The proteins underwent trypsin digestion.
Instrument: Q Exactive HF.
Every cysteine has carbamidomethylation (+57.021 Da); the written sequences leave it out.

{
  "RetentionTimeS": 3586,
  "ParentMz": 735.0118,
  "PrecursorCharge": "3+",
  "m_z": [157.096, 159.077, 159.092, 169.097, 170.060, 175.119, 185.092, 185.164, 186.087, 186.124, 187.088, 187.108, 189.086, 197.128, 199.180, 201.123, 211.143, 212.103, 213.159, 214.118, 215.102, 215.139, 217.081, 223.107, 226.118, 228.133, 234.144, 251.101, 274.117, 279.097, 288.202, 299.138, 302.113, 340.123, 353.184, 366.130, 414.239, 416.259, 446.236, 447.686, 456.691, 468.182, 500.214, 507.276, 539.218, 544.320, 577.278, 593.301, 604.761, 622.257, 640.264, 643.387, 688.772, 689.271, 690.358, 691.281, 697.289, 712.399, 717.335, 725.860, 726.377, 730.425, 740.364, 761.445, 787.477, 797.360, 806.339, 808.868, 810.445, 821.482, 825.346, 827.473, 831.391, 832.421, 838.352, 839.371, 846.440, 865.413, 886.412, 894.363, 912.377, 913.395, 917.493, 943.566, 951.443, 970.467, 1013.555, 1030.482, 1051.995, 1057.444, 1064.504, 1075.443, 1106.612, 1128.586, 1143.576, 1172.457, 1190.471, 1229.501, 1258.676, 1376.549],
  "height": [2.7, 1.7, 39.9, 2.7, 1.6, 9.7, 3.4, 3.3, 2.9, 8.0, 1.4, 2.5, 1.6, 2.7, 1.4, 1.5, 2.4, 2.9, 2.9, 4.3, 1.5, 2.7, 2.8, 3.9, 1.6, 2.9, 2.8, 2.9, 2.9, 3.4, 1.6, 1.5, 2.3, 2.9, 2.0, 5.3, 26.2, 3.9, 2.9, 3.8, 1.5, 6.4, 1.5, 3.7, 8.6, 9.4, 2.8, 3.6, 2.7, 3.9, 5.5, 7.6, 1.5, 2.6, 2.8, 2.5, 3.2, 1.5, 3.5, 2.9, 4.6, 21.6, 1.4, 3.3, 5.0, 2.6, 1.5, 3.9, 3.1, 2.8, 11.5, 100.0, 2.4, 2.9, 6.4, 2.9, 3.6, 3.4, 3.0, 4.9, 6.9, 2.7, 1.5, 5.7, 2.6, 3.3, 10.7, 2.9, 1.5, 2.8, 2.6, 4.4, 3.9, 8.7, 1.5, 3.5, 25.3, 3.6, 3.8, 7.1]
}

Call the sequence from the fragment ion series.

Precursor m/z 735.0118, charge 3+, neutral mass 2202.014 Da.

y series | from C-terminus | start H2O + H+ (19.018):
y1 175.119: +156.101 = R
y2 288.202: +113.083 = L/I
y3 416.259: +128.057 = Q
y4 544.320: +128.061 = Q
y5 643.387: +99.067 = V
y6 730.425: +87.038 = S
y7 827.473: +97.048 = P
y8 1013.555: +186.082 = W
y9 1128.586: +115.031 = D
MH+ minus the last y ion: 1074.43 = a gap of unknown composition

We read the b series from the N-terminus, starting from a proton (1.007):
b? 340.123: +339.116 = a gap of unknown composition
b? 468.182: +128.059 = Q
b? 539.218: +71.036 = A
b? 640.264: +101.046 = T
b? 697.289: +57.025 = G
b? 825.346: +128.057 = Q
b? 912.377: +87.031 = S
b? 1075.443: +163.066 = Y
b? 1190.471: +115.028 = D
b? 1376.549: +186.078 = W

Together the steps give (339.116 Da)QATGQSYDWPSVQQLR, with each open stretch written as its mass. L is written for L/I.

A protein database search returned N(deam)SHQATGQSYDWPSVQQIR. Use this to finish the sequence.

339.116 = N(deam)SH (calculated 339.118)
Total: 2202.009 Da calculated, 2202.014 Da from the precursor.

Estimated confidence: very strong
Peak labels: internal PS-CO (157.096), internal TG (159.077), imm(W) (159.092), internal SV-H2O (169.097), y1 (175.119), internal PS (185.092), internal GQ (186.087), internal SV (187.108), internal SY-CO (223.107), internal VQ (228.133), internal SY (251.101), internal DW-CO (274.117), internal YD (279.097), y2 (288.202), internal DW (302.113), b3 (340.123), internal SYD (366.130), y7²⁺ (414.239), y3 (416.259), b9-H2O²⁺ (447.686), b9²⁺ (456.691), b4 (468.182), y8²⁺ (507.276), b5 (539.218), y4 (544.320), b6-H2O (622.257), b6 (640.264), y5 (643.387), b12²⁺ (688.772), b7 (697.289), y6-H2O (712.399), y6 (730.425), y7-NH3 (810.445), b8 (825.346), y7 (827.473), b9-H2O (894.363), b9 (912.377), y8 (1013.555), b10-H2O (1057.444), b10 (1075.443), y9 (1128.586), b11-H2O (1172.457), b11 (1190.471), b12 (1376.549)